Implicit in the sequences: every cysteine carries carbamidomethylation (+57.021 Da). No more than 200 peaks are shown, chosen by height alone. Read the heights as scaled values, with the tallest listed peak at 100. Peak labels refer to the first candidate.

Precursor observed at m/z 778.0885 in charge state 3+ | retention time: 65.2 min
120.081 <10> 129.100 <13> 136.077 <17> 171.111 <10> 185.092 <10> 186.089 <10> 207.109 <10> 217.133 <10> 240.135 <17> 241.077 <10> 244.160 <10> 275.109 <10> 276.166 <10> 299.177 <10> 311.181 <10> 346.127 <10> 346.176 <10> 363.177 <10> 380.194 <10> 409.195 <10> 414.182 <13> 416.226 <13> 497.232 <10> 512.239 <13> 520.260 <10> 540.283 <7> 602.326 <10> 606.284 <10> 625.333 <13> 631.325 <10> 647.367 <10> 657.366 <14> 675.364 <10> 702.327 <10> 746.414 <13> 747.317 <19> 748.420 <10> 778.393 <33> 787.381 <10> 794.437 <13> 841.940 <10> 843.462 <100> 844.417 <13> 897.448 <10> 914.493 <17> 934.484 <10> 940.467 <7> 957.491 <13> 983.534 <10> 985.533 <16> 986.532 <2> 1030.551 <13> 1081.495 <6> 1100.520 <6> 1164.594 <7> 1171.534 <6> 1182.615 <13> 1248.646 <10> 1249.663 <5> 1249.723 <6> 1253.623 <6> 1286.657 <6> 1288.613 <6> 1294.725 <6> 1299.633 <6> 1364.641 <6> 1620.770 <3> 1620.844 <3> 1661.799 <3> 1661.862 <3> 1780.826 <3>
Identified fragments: [(675.364, "y7"), (746.414, "y8"), (843.462, "y9"), (914.493, "y10"), (985.533, "y11"), (1030.551, "b10"), (1248.646, "b12"), (657.366, "y7-H2O"), (240.135, "int(AAP)"), (120.081, "imm(F)"), (136.077, "imm(Y)"), (986.532, "y11 iso1")]
Top candidate: VKAYLADPTAFAVAAPAASAAVEK, probability 0.90
Modified residues: none
Monoisotopic mass: 2331.2474 Da
Precursor error: -1.6 ppm
Share of listed intensity explained: 30%
Precursor neutral mass: 2331.244 Da
Order not fixed by the main ion series: V1-A10, F11-A12, A18-K24

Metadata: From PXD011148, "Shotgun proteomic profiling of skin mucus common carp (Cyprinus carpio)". Organism(s): Cyprinus carpio. Experimental condition: material: skin mucus; treatment: Ichthyophthirius multifiliis exposure by cohabitation; time: 9 days post-exposure; group: exposed 9 days. Proteolysis: trypsin. Instrument for these spectra: TripleTOF 5600.